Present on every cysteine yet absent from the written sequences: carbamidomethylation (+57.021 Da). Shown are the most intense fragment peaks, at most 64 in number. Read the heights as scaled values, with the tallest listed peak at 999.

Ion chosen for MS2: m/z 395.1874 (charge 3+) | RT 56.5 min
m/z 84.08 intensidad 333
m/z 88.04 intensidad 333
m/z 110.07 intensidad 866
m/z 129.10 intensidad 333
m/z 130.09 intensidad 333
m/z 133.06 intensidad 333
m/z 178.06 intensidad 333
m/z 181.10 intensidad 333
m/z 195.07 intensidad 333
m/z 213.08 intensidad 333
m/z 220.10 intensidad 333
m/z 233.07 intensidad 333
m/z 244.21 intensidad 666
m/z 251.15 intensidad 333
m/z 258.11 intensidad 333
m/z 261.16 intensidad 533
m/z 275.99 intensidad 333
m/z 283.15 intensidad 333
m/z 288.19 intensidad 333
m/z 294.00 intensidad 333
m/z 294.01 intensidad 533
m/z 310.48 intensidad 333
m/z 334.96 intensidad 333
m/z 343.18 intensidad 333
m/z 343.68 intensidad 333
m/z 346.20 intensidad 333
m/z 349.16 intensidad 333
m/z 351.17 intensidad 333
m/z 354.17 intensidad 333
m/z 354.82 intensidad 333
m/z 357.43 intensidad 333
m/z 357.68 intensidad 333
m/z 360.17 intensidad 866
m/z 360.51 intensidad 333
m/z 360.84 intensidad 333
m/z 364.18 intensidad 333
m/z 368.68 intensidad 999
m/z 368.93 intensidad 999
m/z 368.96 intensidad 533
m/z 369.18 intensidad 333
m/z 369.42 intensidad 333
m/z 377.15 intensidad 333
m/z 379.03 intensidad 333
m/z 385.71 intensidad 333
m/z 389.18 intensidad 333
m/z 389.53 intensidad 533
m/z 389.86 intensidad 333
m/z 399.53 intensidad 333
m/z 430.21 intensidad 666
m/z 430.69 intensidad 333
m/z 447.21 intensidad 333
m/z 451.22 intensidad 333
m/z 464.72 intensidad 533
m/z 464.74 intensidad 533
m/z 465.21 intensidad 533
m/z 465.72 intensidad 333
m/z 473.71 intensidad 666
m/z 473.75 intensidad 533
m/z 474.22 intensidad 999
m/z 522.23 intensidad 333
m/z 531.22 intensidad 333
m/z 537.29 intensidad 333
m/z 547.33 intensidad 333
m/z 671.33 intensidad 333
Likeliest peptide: no peptide assigned
Observed mass: 1182.540 Da

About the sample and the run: The sample: organism: Helicobacter pylori. The digest was prepared with trypsin. Fragment tolerance: 0.5 m/z.